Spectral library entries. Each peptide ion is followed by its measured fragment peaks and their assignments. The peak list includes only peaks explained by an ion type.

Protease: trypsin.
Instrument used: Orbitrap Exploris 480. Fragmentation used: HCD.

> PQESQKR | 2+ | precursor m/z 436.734
pk 775.407 8015 (y6)
pk 758.381 1674 (y6-NH3)
pk 757.392 375 (y6-H2O)
pk 698.342 412 (b6)
pk 647.348 10000 (y5)
pk 570.247 192 (b5)
pk 518.305 2620 (y4)
pk 431.272 306 (y3)
pk 428.222 1163 (prec-NH3 2+)
pk 427.727 763 (prec-H2O 2+)
pk 414.243 231 (y3-NH3)
pk 388.208 1611 (y6 2+)
pk 379.695 2685 (y6-NH3 2+)
pk 379.202 1696 (y6-H2O 2+)
pk 355.162 1017 (b3)
pk 337.150 124 (b3-H2O)
pk 303.214 278 (y2)
pk 286.187 141 (y2-NH3)
pk 258.109 191 (internal-QE)
pk 226.119 4752 (b2)
pk 198.124 1994 (a2)
pk 175.119 3050 (y1)
pk 158.093 128 (y1-NH3)
pk 112.088 193 (imm R-NH3)
pk 102.055 651 (imm E)
pk 101.071 800 (imm Q)
Certainty: 0.99